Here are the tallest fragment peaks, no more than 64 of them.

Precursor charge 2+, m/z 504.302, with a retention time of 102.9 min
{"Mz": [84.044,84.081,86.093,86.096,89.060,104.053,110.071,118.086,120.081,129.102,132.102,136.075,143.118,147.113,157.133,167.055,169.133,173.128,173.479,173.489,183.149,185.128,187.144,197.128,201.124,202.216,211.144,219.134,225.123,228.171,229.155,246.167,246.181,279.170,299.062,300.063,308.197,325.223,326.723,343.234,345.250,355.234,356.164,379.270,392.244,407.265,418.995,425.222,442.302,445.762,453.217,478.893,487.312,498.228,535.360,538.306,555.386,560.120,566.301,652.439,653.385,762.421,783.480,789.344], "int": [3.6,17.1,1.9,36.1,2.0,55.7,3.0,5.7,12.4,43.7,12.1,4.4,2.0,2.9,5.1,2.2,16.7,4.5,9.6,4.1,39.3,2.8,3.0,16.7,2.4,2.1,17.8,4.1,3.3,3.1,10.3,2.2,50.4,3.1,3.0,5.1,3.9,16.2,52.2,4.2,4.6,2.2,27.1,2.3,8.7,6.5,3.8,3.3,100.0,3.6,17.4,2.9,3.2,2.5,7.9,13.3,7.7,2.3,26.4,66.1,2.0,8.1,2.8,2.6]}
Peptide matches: {"[-17.0265]-QLMPLPVKV": "99%"}
Monoisotopic mass: 1006.5885 Da
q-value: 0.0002
Protein: E3 ISG15--protein ligase HERC5 (HERC5, Q9UII4)
Position in protein: 336-344
Protein's organism: Homo sapiens
Measured neutral mass: 1006.589 Da
Order taken from the database: Q1-L2
Peak identities: 442.302 -> y4, 652.439 -> y6, 104.053 -> immonium M, 326.723 -> y6++, 246.181 -> y2, 183.149 -> PL-CO internal, 86.096 -> immonium L/I, 356.164 -> b3, 566.301 -> b5, 211.144 -> PL internal, 453.217 -> b4, 84.081 -> immonium K-NH3, 197.128 -> a2, 325.223 -> PVK internal, 538.306 -> a5, 229.155 -> y2-NH3, 392.244 -> y7++, 762.421 -> b7, 535.360 -> PLPVK internal, 555.386 -> y5, 407.265 -> PLPV internal, 118.086 -> y1, 345.250 -> y3, 308.197 -> PLP internal, 445.762 -> b8++, 84.044 -> a1, 225.123 -> b2, 425.222 -> a4, 228.171 -> y2-H2O, 783.480 -> y7

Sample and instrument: The sample derives from Homo sapiens. Conditions of this sample: run type: fraction series; strain: SK-N-MC expressing HLA-A*02:01; material: cells; health: Ewing sarcoma; treatment: interferon gamma; dose: 100 IU/mL; time: 24 h; extract: HLA class I peptides (bb7.2 immunoprecipitation); fraction: 6. The analysis was done without digesting the sample with a protease. How were the spectra acquired? On Orbitrap Fusion, using HCD.